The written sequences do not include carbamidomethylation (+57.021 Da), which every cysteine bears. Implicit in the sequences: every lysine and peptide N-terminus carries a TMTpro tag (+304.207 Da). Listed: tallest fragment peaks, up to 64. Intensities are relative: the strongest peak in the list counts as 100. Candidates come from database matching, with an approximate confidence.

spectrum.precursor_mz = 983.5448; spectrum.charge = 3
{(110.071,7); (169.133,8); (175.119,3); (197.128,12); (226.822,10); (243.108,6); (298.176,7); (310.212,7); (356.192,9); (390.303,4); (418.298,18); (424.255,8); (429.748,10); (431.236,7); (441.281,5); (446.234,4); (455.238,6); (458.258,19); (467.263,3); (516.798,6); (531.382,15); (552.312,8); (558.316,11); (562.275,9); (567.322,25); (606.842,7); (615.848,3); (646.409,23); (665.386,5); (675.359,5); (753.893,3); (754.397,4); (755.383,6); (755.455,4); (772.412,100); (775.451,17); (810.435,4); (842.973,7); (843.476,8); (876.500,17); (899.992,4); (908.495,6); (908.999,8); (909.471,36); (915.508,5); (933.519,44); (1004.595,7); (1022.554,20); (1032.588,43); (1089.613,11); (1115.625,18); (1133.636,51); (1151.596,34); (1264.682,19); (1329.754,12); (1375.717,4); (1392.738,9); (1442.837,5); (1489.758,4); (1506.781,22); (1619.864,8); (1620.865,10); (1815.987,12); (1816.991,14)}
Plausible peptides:
* LIDETGVTPVINQIELHPLMQQR - 0.99
Elemental formula: C124[13C]7H219N33[15N]2O39S | Calculated monoisotopic mass: 2947.6126 Da | Explained intensity: 83% | Backbone bonds with an ion: 20 of 22 | Precursor neutral mass: 2947.613 Da
Annotation:
m/z 175.119: y1
m/z 431.236: y3
m/z 562.275: y4
m/z 675.359: y5
m/z 772.412: y6
m/z 909.471: y7
m/z 455.238: y7++
m/z 1022.554: y8
m/z 1151.596: y9
m/z 1264.682: y10
m/z 1392.738: y11
m/z 1506.781: y12
m/z 753.893: y12++
m/z 1619.864: y13
m/z 810.435: y13++
m/z 1815.987: y15
m/z 908.495: y15++
m/z 418.298: b1
m/z 531.382: b2
m/z 646.409: b3
m/z 775.451: b4
m/z 876.500: b5
m/z 933.519: b6
m/z 1032.588: b7
m/z 1133.636: b8
m/z 1329.754: b10
m/z 1442.837: b11
m/z 755.383: y6-NH3
m/z 1375.717: y11-NH3
m/z 1489.758: y12-NH3
m/z 915.508: b6-H2O
m/z 1115.625: b8-H2O
m/z 390.303: a1
m/z 1004.595: a7
m/z 169.133: internal PV-CO
m/z 197.128: internal PV
m/z 243.108: internal NQ
m/z 298.176: internal VTP
m/z 310.212: internal PVI
m/z 356.192: internal INQ
m/z 424.255: internal PVIN
m/z 552.312: internal PVINQ
m/z 110.071: H immonium
m/z 754.397: y12++ 13C
m/z 908.999: y15++ 13C
m/z 1620.865: y13 13C
m/z 1816.991: y15 13C

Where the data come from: Digested with trypsin. Measured on Orbitrap Fusion Lumos.